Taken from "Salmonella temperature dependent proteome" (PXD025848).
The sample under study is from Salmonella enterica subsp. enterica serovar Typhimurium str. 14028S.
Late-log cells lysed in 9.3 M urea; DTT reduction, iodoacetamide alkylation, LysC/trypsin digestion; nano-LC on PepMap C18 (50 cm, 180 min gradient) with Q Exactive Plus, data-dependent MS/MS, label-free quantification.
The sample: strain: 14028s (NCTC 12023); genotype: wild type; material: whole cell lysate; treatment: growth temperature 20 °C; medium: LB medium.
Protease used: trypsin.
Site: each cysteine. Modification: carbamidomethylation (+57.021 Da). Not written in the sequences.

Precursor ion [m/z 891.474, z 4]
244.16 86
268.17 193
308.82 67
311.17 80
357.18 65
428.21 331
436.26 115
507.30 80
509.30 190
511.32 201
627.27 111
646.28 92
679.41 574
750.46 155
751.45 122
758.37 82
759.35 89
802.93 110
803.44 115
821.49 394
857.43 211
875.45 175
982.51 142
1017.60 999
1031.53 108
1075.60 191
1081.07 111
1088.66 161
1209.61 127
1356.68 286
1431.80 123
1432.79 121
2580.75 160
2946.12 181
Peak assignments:
244.16 y2
511.32 y5
679.41 y7
750.46 y8
821.49 y9
1017.60 y11
509.30 y11++
1088.66 y12
1431.80 y16
875.45 b9
646.28 b7-NH3
758.37 b8-H2O
759.35 b8-NH3
857.43 b9-H2O
268.17 internal GPL
436.26 internal PVAAP
507.30 internal PVAAPA
Sequence: TNSSSSVLVGPLFGSSGTGPVTVGNTAAPVAAPAPVAPK
Reliability: uncertain, 60%
Alternative assignments: none close